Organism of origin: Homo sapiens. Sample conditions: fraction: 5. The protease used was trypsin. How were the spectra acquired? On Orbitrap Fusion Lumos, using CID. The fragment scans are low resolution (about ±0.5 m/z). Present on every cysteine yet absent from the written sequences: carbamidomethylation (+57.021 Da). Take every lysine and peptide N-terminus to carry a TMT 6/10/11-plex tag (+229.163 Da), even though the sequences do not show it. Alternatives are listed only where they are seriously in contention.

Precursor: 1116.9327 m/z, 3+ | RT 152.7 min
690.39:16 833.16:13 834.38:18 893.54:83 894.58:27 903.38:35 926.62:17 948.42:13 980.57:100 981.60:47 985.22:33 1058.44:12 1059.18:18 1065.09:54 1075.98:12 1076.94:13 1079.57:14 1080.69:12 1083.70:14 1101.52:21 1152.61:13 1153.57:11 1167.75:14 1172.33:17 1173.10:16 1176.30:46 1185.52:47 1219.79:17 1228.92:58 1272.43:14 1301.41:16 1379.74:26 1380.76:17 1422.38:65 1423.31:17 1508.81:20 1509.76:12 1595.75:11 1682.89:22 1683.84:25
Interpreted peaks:
980.57 → y7
893.54 → y6
1228.92 → b22^2
1185.52 → b21^2
981.60 → y7 iso1
1176.30 → b21-18^2
985.22 → y18^2
894.58 → y6 iso1
1379.74 → b10
1683.84 → b13 iso1
1682.89 → b13
1508.81 → b11
834.38 → y15^2
1219.79 → b22-18^2
926.62 → b6
690.39 → b10^2 or y12-18^2
1079.57 → y8
1152.61 → b8
1509.76 → b11 iso1
1595.75 → b12
1153.57 → b8 iso1
Putative IDs:
#1 EPIIEDILNLESSPTASGSSVSPGLYSK [90%]
Chemical formula: C142[13C]8H244N32[15N]2O51
Calculated monoisotopic mass: 3347.7754 Da
Explained intensity: 63%
Cleavages seen: 9 of 27
Species: Homo sapiens
Neutral mass: 3347.776 Da
Order not shown by the fragments: E1-D6, N9-L10, P14-S20, P23-K28